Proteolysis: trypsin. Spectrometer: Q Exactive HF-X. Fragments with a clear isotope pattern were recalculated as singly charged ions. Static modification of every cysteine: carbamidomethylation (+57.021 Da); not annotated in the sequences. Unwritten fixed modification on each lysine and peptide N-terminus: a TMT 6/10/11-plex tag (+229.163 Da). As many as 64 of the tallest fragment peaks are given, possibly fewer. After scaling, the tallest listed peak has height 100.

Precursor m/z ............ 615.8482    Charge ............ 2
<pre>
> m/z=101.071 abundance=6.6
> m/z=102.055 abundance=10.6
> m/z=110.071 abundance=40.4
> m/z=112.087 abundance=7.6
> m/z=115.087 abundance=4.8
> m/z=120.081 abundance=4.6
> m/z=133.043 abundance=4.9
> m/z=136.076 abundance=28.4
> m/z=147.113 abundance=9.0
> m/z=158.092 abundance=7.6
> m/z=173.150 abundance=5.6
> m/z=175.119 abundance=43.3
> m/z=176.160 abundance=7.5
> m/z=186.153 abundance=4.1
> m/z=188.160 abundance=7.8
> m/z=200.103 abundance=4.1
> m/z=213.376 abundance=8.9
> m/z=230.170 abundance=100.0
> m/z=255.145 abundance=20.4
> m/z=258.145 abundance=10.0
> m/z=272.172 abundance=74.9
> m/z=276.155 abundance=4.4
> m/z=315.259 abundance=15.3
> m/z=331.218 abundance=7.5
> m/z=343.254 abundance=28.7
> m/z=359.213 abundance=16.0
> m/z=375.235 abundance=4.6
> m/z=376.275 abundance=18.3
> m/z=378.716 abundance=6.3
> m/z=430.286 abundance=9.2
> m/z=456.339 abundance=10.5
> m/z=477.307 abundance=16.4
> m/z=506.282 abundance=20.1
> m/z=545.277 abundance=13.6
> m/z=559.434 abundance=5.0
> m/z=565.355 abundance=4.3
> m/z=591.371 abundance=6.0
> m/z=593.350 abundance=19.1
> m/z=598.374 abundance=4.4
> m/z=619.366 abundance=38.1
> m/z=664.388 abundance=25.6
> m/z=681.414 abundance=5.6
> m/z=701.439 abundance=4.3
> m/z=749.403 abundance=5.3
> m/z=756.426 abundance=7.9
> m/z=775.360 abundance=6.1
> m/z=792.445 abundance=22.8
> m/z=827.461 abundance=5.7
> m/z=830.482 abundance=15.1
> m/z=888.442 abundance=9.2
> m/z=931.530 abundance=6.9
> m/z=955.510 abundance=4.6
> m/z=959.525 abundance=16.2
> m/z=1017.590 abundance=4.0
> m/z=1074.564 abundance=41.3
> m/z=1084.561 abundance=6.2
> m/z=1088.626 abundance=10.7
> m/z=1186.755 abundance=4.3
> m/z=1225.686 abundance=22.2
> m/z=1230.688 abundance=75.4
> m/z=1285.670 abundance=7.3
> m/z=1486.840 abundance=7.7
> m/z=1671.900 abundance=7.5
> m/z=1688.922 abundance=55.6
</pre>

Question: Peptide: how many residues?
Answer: 9 residues in total.

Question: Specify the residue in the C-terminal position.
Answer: Arginine, i.e. R.

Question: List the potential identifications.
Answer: LIGSTEEPR - confident

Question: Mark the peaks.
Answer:
- imm. E, 102.055
- imm. R-NH3, 112.087
- y1-NH3, 158.092
- y1, 175.119
- tag ion, 230.170
- y2-NH3, 255.145
- IGS internal, 258.145
- y2, 272.172
- a1, 315.259
- b1, 343.254
- b2, 456.339
- b5, 701.439
- y7, 775.360
- b6, 830.482
- y8, 888.442
- a7, 931.530
- b7, 959.525
- precursor, 1230.688

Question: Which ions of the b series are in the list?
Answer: b1, b2, b5, b6 and b7.

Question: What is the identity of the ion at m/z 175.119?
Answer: Peak at m/z 175.119, assigned y1: the last residue (R), charge 1+.